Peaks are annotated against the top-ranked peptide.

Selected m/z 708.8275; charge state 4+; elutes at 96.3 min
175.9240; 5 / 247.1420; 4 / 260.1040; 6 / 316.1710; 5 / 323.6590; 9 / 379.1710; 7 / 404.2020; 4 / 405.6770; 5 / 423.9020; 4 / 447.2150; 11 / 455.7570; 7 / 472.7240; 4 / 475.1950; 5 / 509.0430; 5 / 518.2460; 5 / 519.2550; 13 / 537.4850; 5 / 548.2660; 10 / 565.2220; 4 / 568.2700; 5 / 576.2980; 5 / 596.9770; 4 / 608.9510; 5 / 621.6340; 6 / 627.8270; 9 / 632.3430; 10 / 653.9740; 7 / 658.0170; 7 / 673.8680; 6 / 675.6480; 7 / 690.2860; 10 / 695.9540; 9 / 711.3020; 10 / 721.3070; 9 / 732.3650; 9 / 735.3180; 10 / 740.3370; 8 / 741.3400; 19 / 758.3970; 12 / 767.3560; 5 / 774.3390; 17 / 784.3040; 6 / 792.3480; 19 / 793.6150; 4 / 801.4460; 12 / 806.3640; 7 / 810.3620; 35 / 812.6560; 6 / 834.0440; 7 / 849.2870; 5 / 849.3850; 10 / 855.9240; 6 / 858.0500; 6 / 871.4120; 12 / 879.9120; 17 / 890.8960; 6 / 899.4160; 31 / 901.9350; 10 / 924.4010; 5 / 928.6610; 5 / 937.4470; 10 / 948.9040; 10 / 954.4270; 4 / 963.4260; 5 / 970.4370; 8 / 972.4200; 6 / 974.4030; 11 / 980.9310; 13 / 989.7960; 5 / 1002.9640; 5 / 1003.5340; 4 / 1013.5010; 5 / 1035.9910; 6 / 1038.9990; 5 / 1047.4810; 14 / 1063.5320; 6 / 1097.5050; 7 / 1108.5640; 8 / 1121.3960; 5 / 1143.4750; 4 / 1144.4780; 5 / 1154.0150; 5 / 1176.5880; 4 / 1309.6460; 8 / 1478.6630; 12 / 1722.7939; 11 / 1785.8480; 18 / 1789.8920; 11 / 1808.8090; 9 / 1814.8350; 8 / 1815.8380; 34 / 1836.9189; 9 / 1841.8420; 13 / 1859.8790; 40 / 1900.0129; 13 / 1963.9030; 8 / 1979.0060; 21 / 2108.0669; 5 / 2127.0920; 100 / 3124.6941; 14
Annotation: y4 = 447.2150, y5 = 518.2460, y6^2 = 316.1710, y8 = 801.4460, y19^2 = 901.9350, y20 = 1859.8790, y22^2 = 1047.4810, b2 = 247.1420, b9 = 810.3620, b13 = 1144.4780, y20-18 = 1841.8420, y21-18^2 = 1002.9640, y25-18^2 = 1154.0150, b8-18 = 721.3070, b9-18 = 792.3480
Best hit: FVSSSSSGAYGGGYGGVLTASDGLLAGNEK and an aluminium ion in place of three protons (+23.958 Da), position not fixed by the fragments (prob. 40%)
Measured neutral mass: 2831.281 Da

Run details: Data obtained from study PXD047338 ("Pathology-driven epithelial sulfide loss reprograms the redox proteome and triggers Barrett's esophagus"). Derived from Homo sapiens. Experimental condition: material: esophageal biopsy. Peptides were generated by digestion with trypsin. What were the spectra measured on? timsTOF Pro 2.